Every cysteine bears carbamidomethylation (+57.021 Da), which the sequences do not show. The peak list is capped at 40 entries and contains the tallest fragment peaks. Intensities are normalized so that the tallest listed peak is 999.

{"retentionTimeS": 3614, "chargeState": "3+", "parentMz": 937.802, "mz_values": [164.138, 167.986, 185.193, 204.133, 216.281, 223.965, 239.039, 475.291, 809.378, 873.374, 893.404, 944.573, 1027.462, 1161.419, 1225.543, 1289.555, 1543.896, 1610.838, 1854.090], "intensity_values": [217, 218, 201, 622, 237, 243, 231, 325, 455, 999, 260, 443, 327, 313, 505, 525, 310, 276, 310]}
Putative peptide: [Delta:H(2)C(2)]-M[Oxidation]GVREEEPGFDFNGFLKEVIASIGK 30%
Peak annotations:
204.133,y2
475.291,y5
809.378,b7-CH4SO
873.374,b7
944.573,y9
1027.462,b9
1225.543,b11-CH4SO
1289.555,b11

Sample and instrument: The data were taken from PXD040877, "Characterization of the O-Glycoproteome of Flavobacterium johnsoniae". The specimen is from Flavobacterium johnsoniae UW101. The sample: strain: UW101; extract: SDS-PAGE gel bands, trypsin digest. Cleavage enzyme: trypsin. For these measurements the instrument was Orbitrap Fusion Lumos.